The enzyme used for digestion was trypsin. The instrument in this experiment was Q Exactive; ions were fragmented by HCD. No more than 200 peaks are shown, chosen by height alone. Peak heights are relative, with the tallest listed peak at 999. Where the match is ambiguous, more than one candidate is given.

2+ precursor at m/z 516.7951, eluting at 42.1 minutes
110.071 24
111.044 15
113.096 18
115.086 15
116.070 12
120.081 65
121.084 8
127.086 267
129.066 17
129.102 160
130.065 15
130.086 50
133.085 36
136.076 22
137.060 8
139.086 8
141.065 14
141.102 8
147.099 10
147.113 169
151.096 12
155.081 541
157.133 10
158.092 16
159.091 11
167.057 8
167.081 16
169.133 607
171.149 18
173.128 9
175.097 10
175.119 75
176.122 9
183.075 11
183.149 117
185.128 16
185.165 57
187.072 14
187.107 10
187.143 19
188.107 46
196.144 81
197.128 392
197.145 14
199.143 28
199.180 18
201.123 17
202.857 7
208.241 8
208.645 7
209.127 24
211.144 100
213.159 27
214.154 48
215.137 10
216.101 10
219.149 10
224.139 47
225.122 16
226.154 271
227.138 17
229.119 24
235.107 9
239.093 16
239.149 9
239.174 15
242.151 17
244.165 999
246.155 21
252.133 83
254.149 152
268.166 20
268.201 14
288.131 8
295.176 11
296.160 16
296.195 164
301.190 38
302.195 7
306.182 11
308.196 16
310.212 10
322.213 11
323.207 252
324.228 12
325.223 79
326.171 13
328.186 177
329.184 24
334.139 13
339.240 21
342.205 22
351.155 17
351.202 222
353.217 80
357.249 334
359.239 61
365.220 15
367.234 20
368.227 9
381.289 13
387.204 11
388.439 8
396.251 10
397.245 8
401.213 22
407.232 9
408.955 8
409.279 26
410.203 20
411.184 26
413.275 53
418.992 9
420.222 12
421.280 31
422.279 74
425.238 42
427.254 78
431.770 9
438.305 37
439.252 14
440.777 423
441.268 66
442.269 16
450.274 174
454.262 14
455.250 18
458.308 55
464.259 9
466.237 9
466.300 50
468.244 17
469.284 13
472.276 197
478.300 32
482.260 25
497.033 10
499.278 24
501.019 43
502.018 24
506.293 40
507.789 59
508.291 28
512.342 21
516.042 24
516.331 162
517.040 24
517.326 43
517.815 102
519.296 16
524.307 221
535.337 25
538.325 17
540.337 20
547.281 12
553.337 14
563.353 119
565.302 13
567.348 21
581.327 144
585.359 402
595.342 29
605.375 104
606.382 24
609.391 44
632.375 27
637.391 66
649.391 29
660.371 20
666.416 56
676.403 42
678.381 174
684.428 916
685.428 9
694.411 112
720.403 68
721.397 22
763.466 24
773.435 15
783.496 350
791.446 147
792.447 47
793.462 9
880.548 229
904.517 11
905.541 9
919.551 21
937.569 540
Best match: QLADFVIAR (90%)
Modifications: none
Elemental formula: C47H77N13O13
Monoisotopic mass: 1031.5764 Da
Share of listed intensity explained: 8%
Bonds covered: 8 of 8
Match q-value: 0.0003
Order not fixed by the main ion series: none
Annotation:
  120.08 immonium F
  121.08 immonium F+i
  158.09 y1-NH3
  175.12 y1
  176.12 y1+i
  214.15 a2
  224.14 b2-H2O
  225.12 b2-NH3
  242.15 b2
  246.16 y2
  295.18 b3-H2O
  296.16 b3-NH3
  359.24 y3
  410.20 b4-H2O
  411.18 b4-NH3
  458.31 y4
  507.79 prec-H2O²⁺
  508.29 prec-H2O²⁺+i
  605.38 y5
  606.38 y5+i
  720.40 y6
  773.44 y7-H2O
  791.45 y7
  792.45 y7+i
  904.52 y8